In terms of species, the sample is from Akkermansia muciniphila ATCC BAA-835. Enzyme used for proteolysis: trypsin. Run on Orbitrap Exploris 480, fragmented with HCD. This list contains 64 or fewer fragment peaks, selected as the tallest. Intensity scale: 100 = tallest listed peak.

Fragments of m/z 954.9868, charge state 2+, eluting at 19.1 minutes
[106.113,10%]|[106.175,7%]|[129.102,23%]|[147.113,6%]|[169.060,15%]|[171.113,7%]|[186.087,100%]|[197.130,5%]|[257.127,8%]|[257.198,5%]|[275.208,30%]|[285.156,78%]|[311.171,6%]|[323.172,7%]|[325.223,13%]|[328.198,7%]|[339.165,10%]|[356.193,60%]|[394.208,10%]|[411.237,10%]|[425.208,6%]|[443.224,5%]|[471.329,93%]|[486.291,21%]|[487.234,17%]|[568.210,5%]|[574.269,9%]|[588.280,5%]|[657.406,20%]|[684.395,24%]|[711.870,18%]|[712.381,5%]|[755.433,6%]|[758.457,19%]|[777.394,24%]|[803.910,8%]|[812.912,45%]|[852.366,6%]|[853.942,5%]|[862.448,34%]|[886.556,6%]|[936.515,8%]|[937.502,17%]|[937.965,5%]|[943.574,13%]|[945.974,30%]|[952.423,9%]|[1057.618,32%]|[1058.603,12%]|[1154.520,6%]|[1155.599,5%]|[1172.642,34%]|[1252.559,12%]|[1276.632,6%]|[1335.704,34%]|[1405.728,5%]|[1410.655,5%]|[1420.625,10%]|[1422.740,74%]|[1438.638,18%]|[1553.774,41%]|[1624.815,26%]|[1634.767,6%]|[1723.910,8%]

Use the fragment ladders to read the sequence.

For the precursor at m/z 954.9868 in charge state 2+, the neutral mass is 1907.959 Da.

Reading from the C-terminal end, the y series starts at water plus a proton (19.018):
y1 147.113: +128.095 = K
y2 275.208: +128.095 = K
y4 471.329: +196.121 = a gap that fits P + V (order open)
y5 657.406: +186.077 = W
y6 758.457: +101.051 = T
y7 886.556: +128.099 = K
y8 943.574: +57.018 = G
y9 1057.618: +114.044 = N
y10 1172.642: +115.024 = D
y11 1335.704: +163.062 = Y
y12 1422.740: +87.036 = S
y13 1553.774: +131.034 = M
y14 1624.815: +71.041 = A
MH+ - last y ion: 284.15 = a gap that fits Q + R (order open)

Take a proton (1.007) as the start and read the b series from the N-terminus:
b2 186.087: +185.080 = a gap that fits A + N, or G + Q (order open)
b3 285.156: +99.069 = V
b4 356.193: +71.037 = A
b5 487.234: +131.041 = M
b6 574.269: +87.035 = S
b? 1252.559: +678.290 = a gap of unknown composition
b? 1438.638: +186.079 = W
b? 1634.767: +196.129 = a gap that fits P + V (order open)
Last b ion to whole peptide (MH+, less water): 256.19 = perhaps K + K

These singly charged ions give only part of the sequence: (185.080 Da)VAMSYDNGKTW(196.129 Da)KK.

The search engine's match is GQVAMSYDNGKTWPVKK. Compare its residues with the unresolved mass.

GQ weighs 185.080, for the gap of 185.080.
PV weighs 196.121, for the gap of 196.129.
The whole peptide comes to 1907.956 Da, against 1907.959 measured.

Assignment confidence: 99%
Assignments:
mz,ion
129.102,y1-H2O
147.113,y1
169.060,b2-NH3
171.113,int(VA)
186.087,b2
197.130,int(PV)
257.198,y2-H2O
275.208,y2
285.156,b3
325.223,int(PVK)
328.198,a4
339.165,b4-NH3
356.193,b4
471.329,y4
487.234,b5
574.269,b6
657.406,y5
711.870,y12 2+
758.457,y6
777.394,y13 2+
803.910,y14-H2O 2+
812.912,y14 2+
853.942,y15-NH3 2+
862.448,y15 2+
886.556,y7
943.574,y8
945.974,p-H2O 2+
1057.618,y9
1172.642,y10
1252.559,b12
1335.704,y11
1410.655,a13
1420.625,b13-H2O
1422.740,y12
1438.638,b13
1553.774,y13
1624.815,y14
1634.767,b15